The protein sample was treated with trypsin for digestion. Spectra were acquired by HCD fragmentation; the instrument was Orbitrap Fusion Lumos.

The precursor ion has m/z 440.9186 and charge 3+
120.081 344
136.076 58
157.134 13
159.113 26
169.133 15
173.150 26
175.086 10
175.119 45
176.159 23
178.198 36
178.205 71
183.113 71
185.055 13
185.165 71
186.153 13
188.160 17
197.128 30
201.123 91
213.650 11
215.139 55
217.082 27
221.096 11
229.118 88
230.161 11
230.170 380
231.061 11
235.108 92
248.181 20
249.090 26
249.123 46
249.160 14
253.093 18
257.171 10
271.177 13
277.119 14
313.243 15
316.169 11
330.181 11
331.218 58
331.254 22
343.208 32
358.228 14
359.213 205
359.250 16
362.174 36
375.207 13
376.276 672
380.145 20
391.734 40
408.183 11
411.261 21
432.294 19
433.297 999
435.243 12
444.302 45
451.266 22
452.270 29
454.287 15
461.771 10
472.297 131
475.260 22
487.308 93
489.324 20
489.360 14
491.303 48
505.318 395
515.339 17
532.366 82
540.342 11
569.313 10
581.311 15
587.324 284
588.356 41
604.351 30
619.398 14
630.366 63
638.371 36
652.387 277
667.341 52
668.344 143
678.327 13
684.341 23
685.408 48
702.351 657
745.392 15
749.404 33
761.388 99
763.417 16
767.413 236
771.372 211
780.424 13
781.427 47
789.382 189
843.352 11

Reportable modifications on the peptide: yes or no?
Yes, modified as follows: a TMT 6/10/11-plex tag on the N-terminus and a TMT 6/10/11-plex tag on K8.

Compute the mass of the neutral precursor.
Computed: 1319.734 Da. Method: (m/z − 1.00728) × 3.

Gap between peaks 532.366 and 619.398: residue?
Delta = 87.032; match: serine (S) (residue mass 87.032).

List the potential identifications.
[+229.1629]-EIDDSVGK[+229.1629]
Reliability: 99%

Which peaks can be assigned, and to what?
y2 (433.297), y1 (376.276), b4 (702.351), cleaved tag (230.170), b3 (587.324), b5-H2O (771.372), b1 (359.213), b5 (789.382), b2 (472.297), a5 (761.388), int. ID-CO (201.123), int. ID (229.118), y3 (532.366), a1 (331.218), a2 (444.302), b4-H2O (684.341), y3-NH3 (515.339), y1-NH3 (359.250), b2-H2O (454.287), y4 (619.398), precursor-NH3³⁺ (435.243), int. DD (231.061), b3-H2O (569.313)

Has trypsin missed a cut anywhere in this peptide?
No missed sites.